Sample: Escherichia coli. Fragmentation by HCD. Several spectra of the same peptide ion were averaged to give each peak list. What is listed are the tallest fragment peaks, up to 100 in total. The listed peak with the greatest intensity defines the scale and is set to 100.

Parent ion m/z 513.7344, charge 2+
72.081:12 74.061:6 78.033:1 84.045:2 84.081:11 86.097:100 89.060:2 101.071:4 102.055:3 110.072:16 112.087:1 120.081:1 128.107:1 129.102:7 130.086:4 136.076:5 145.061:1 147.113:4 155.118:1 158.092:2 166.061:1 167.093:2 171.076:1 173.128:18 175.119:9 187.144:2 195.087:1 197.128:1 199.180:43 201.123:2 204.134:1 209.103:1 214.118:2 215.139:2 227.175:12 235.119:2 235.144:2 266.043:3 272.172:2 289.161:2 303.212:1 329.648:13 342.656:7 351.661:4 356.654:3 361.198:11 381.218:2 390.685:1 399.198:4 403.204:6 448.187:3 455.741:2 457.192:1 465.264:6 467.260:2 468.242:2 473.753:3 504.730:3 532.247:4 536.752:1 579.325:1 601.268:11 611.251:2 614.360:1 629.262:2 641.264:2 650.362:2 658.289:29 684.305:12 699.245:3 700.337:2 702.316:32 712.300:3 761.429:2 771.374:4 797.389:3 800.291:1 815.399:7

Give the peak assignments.
y1 +R	175.119
y2 +N	289.161
y3 +N	403.204
y4 +E	532.247
y5 +S[+79.9663]	699.245
y6 +T	800.291
y7^2 +L	457.192
b2 +IL	227.175
y1-NH3	158.092
y5-H3PO4	601.268
y6-H3PO4	702.316
y6-H3PO4^2	351.661
y7-H3PO4	815.399
y7-H2O^2	448.187
a2	199.180
prec-H2O^2	504.730
internal-LT-CO	187.144
internal-LT-H2O	197.128
internal-LT	215.139
T immonium	74.061
E-H2O immonium	84.045
L/I immonium	86.097
E immonium	102.055
R-NH3 immonium	112.087

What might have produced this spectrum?
ILTS[+79.9663]ENNR (confidence 95%)